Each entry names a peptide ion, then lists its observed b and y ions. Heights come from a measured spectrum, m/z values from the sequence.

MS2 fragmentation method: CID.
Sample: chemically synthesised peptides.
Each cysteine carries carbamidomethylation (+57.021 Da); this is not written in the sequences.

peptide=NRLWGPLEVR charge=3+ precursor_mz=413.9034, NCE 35
175.119,"2" = y1
271.151,"8" = b2
274.187,"7" = y2
285.661,"16" = b4(2+)
307.187,"100" = y5(2+)
314.172,"17" = b5(2+)
335.698,"45" = y6(2+)
362.698,"22" = b6(2+)
384.235,"9" = b3
403.230,"31" = y3
419.240,"6" = b7(2+)
428.737,"7" = y7(2+)
483.761,"10" = b8(2+)
485.279,"9" = y8(2+)
516.314,"19" = y4
533.296,"5" = b9(2+)
563.330,"2" = y9(2+)
570.315,"22" = b4
613.367,"16" = y5
627.336,"42" = b5
670.388,"14" = y6

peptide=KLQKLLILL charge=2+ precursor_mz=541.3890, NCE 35
242.186,"6" = b2
245.186,"32" = y2
358.270,"3" = y3
362.758,"3" = b6(2+)
370.245,"20" = b3
419.300,"42" = b7(2+)
471.354,"2" = y4
475.842,"100" = b8(2+)
477.342,"2" = y8(2+)
498.340,"9" = b4
611.424,"14" = b5
712.533,"8" = y6
724.508,"35" = b6
837.592,"77" = b7
840.592,"15" = y7
950.676,"6" = b8
953.676,"23" = y8

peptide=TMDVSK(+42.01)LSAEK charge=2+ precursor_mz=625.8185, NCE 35
233.095,"18" = b2
274.158,"2" = y5(2+)
276.155,"6" = y2
347.193,"18" = y3
348.122,"29" = b3
352.668,"2" = b6(2+)
359.211,"1" = y6(2+)
402.727,"4" = y7(2+)
409.210,"2" = b7(2+)
434.225,"48" = y4
447.191,"21" = b4
452.261,"1" = y8(2+)
452.726,"2" = b8(2+)
488.244,"3" = b9(2+)
509.774,"6" = y9(2+)
534.223,"4" = b5
547.309,"28" = y5
552.766,"8" = b10(2+)
575.295,"5" = y10(2+)
704.328,"16" = b6
717.414,"13" = y6
804.446,"80" = y7
817.412,"24" = b7
903.515,"24" = y8
904.444,"15" = b8
975.482,"7" = b9
1018.542,"100" = y9
1104.524,"16" = b10

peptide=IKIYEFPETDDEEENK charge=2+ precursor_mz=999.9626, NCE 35
355.270,"4" = b3
518.334,"3" = b4
519.241,"3" = y4
647.376,"9" = b5
648.284,"8" = y5
763.310,"8" = y6
794.445,"37" = b6
869.888,"2" = b14(2+)
878.337,"4" = y7
879.373,"2" = y14(2+)
891.497,"2" = b7
926.910,"3" = b15(2+)
943.421,"8" = y15(2+)
979.385,"9" = y8
1020.540,"4" = b8
1108.428,"4" = y9
1121.588,"4" = b9
1205.480,"100" = y10
1236.615,"9" = b10
1351.642,"11" = b11
1352.549,"50" = y11
1480.684,"5" = b12
1481.591,"18" = y12
1609.727,"5" = b13
1644.655,"27" = y13
1738.769,"9" = b14
1757.739,"21" = y14
1852.812,"2" = b15